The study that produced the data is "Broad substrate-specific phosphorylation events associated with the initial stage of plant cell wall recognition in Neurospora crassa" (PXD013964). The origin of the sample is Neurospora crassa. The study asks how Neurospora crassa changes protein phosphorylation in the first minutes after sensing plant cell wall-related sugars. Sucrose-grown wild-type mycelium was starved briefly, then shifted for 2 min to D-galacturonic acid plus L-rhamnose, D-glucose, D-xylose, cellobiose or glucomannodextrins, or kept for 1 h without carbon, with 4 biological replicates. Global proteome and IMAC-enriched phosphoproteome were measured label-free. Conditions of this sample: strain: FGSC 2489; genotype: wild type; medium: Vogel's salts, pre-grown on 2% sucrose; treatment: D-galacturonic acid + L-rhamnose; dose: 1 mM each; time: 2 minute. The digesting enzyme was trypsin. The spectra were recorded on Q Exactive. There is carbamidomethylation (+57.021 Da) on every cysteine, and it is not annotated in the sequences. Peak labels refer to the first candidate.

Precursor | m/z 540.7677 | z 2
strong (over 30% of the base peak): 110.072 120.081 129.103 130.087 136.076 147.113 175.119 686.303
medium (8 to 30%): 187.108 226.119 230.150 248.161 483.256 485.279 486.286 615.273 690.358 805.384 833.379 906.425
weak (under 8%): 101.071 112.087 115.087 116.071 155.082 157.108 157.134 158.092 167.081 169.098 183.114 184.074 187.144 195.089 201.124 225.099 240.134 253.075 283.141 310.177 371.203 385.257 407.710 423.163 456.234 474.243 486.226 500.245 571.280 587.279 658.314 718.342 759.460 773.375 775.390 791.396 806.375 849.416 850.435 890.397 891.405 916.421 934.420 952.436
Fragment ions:
ion	m/z
immonium R-NH3	112.087
immonium F	120.081
y1-H2O+	129.103
y1-NH3+	130.087
y1+	147.113
a2+	187.108
y2-H2O+	230.150
y2+	248.161
b3+	371.203
y8++	483.256
b4+	486.226
int(VRDE)	500.245
a5+	587.279
b5+	615.273
a6+	658.314
b6+	686.303
a7+	805.384
b7+	833.379
y7-NH3+	849.416
a8+	906.425
b8-H2O+	916.421
b8+	934.420
Peptide call: DVRDEAFTK
Est. probability: 0.99
PTMs: none | Formula: C46H73N13O17 | Calculated mass: 1079.5247 Da | Precursor error: -3.6 ppm | Intensity explained: 59% | Cleavages seen: 7 of 8 | Residues whose order the peaks leave open: V2-R3